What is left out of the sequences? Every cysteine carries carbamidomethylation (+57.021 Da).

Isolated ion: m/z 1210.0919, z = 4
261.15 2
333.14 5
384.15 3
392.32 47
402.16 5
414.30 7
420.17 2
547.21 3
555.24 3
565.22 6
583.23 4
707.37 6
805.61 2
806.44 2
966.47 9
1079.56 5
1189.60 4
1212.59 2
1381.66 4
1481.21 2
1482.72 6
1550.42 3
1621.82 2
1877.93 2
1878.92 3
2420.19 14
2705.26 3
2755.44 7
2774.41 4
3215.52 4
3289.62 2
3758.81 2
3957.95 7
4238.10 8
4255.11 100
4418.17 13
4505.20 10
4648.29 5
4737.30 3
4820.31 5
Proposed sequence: no reliable match
Precursor neutral mass: 4836.338 Da

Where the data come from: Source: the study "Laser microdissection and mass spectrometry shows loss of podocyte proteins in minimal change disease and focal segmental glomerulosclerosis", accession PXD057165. The origin of the sample is Homo sapiens. Sample details: material: kidney glomeruli (laser-microdissected, FFPE biopsy); clinical group: primary focal segmental glomerulosclerosis. Peptides were produced with trypsin as the protease. Acquired on Q Exactive.